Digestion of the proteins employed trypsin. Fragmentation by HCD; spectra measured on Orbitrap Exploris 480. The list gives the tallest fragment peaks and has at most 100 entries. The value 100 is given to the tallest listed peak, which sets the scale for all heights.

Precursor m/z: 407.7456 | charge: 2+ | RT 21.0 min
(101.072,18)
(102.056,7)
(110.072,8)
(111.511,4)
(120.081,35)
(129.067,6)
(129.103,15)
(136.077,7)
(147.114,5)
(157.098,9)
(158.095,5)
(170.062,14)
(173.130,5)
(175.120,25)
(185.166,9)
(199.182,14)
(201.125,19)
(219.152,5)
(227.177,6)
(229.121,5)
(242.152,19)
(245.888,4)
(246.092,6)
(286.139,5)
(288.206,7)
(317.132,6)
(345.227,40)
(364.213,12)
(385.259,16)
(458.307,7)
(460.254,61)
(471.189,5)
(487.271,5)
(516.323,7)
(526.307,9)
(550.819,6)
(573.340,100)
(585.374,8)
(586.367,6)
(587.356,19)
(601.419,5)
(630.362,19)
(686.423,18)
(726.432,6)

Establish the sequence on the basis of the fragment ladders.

Converting the precursor at m/z 407.7456 (2+) to neutral mass gives 813.477 Da.

y ladder as read from the C-terminus, with water plus a proton (19.018) as the base:
y1 175.120: +156.102 = R
y2 288.206: +113.086 = L/I
y3 345.227: +57.021 = G
y4 460.254: +115.027 = D
y5 573.340: +113.086 = L/I
y6 686.423: +113.083 = L/I
Difference between MH+ and the last y ion: 128.06 = possibly Q, or A + G

b series, read from the N-terminus, starting from a proton (1.007):
b? 129.067: +128.060 = possibly Q, or A + G
b? 242.152: +113.085 = L/I

These steps get as far as [128.060 Da]LLDGLR, leaving the gaps open. I and L are not distinguished.

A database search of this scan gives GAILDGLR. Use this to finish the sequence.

- GA: calculated 128.059, observed 128.060
Its calculated mass is 813.471 Da, and the precursor gives 813.477.

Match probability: 99%
Fragment ions: 101.072 -> a2, 129.067 -> b2, 158.095 -> y1-NH3, 175.120 -> y1, 199.182 -> int. IL-CO, 201.125 -> int. LD-CO, 227.177 -> int. IL, 229.121 -> int. LD, 242.152 -> b3, 288.206 -> y2, 345.227 -> y3, 460.254 -> y4, 573.340 -> y5, 686.423 -> y6